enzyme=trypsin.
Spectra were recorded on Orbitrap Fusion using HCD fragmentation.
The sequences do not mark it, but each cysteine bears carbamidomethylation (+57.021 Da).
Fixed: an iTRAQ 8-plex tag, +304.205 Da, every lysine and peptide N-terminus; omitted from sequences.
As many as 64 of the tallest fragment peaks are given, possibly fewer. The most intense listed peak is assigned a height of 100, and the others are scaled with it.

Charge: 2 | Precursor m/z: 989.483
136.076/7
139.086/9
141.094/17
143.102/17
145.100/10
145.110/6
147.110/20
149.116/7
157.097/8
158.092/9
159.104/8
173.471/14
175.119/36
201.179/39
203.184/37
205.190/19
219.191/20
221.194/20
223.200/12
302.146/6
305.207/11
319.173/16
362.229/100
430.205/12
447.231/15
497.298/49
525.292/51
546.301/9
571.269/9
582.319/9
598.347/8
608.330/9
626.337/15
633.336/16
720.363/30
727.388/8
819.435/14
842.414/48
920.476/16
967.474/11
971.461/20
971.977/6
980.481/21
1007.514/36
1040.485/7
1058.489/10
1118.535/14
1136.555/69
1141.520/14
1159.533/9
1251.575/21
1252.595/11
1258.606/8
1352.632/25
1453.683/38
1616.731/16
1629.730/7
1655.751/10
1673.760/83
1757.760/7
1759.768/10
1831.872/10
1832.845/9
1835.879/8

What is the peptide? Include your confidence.
GYTTDESTVSSVQGSR
Probability correct: 0.99

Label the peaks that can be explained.
362.229 b1
1136.555 y11
525.292 b2
497.298 a2
842.414 b5
1453.683 y14
175.119 y1
1007.514 y10
720.363 y7
1352.632 y13
980.481 precursor-H2O++
1251.575 y12
971.461 b6
633.336 y6
319.173 y3
920.476 y9
1616.731 y15
447.231 y4
626.337 b3
1118.535 y11-H2O
1141.520 b8-H2O
819.435 y8
430.205 y4-NH3
1058.489 b7
158.092 y1-NH3
608.330 b3-H2O
546.301 y5
1159.533 b8
598.347 a3
727.388 b4
1258.606 b9
136.076 imm(Y)
1040.485 b7-H2O
302.146 y3-NH3